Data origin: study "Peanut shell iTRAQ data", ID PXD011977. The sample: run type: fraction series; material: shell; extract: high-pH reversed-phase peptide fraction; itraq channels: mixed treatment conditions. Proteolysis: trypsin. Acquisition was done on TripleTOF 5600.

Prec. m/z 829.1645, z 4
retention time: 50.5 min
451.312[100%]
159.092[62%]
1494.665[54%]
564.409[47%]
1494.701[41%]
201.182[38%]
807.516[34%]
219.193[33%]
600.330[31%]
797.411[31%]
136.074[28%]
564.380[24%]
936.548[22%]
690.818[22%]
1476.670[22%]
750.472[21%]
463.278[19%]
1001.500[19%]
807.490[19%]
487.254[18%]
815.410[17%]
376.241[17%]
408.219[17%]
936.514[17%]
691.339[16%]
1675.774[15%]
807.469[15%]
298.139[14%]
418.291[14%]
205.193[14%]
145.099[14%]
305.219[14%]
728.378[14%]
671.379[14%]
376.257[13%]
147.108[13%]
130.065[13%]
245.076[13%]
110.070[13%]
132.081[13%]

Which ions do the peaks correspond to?
* 451.31 = y1
* 564.41 = y2
* 750.47 = y3
* 807.49 = y4
* 936.55 = y5
* 376.26 = b1
* 463.28 = b2
* 600.33 = b3
* 671.38 = b4
* 815.41 = b6
* 408.22 = b6^2+
* 1001.50 = b7
* 690.82 = b10^2+
* 1494.70 = b11
* 797.41 = b6-H2O
* 1476.67 = b11-H2O
* 1675.77 = b13-NH3
* 245.08 = DE internal
* 110.07 = imm H
* 136.07 = imm Y
* 159.09 = imm W

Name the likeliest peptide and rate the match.
  (+304.21)-ASHAGSWYTDNPTQLSDELEGWLK(+304.21) (prob. 0.99)

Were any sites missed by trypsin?
Zero missed sites.